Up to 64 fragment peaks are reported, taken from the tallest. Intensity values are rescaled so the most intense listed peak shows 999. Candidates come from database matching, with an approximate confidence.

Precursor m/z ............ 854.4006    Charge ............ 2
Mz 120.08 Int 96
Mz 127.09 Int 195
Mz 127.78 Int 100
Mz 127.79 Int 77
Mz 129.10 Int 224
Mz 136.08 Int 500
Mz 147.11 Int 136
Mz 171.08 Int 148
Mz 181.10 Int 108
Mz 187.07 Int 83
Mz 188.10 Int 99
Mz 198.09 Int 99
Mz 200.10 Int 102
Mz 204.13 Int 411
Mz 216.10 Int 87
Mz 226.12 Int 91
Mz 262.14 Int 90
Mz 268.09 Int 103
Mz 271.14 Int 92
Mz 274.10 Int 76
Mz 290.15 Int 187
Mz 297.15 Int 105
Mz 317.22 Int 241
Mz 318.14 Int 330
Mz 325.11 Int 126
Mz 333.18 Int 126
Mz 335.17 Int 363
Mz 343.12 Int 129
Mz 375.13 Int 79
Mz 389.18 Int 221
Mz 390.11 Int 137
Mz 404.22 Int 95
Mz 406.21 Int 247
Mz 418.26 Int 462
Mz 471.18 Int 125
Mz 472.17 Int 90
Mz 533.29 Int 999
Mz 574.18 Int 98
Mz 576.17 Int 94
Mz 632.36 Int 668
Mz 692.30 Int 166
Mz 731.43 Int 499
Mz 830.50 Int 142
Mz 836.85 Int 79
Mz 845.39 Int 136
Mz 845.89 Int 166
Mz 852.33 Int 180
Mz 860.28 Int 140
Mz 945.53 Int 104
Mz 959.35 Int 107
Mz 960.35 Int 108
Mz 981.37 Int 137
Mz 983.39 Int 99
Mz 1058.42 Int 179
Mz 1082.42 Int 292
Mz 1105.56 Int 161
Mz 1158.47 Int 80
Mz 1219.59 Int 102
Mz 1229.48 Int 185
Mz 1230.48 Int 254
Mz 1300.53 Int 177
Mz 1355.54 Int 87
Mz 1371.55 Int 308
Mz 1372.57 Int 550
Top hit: QSSGENC(cam)DVVVN(deam)TLGK 90%
Calculated monoisotopic mass: 1706.7781 Da; Matched intensity: 49%; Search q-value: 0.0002; Protein's organism: Homo sapiens; Observed mass: 1706.787 Da; Residues whose order the peaks leave open: Q1-S2, S3-E5
Marked peaks: {"533.29": "y5", "632.36": "y6", "731.43": "y7", "418.26": "y4", "204.13": "y2", "317.22": "y3", "129.10": "y1-H2O", "1058.42": "b10-H2O", "845.89": "precursor-NH3 2+", "1105.56": "y10", "830.50": "y8", "860.28": "b8-H2O", "390.11": "internal NC(cam)D", "147.11": "y1", "845.39": "precursor-H2O 2+", "343.12": "b4-NH3", "471.18": "b5-H2O", "960.35": "b9-H2O iso1", "959.35": "b9-H2O", "945.53": "y9", "1219.59": "y11", "198.09": "b2-H2O", "188.10": "a2", "472.17": "b5-NH3", "216.10": "b2", "187.07": "internal GE", "1158.47": "b11-NH3", "375.13": "internal C(cam)DV", "274.10": "internal SGE"}

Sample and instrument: Taxon: Homo sapiens. The proteins had been digested by trypsin. MS instrument: Q Exactive | fragmentation: HCD.